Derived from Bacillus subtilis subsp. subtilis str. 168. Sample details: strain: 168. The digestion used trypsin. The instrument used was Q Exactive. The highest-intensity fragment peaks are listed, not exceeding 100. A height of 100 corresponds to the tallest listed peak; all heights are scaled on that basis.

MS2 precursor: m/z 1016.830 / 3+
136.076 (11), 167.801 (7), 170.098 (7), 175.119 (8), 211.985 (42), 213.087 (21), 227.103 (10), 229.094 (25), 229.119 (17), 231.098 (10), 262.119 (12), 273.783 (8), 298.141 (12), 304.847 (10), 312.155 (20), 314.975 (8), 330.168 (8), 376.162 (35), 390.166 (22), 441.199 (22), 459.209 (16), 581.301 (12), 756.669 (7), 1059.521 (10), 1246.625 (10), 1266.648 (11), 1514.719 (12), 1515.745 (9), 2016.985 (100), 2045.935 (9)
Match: E[Methyl]SVEVNNFVPEYLTFDAEKLEGTFTR
Estimated probability: 40%
Runners-up: none in contention
Observed mass: 3047.468 Da
Fragment ions: 2016.985 y_17, 376.162 internal NNF, 229.094 internal NN, 441.199 b_4-H2O, 390.166 internal PEY, 213.087 b_2-H2O, 312.155 b_3-H2O, 229.119 internal VE, 459.209 b_4, 1514.719 y_13, 262.119 internal NF, 581.301 y_5, 136.076 Y immonium, 1266.648 y_11, 231.098 b_2, 227.103 internal PE, 330.168 b_3, 175.119 y_1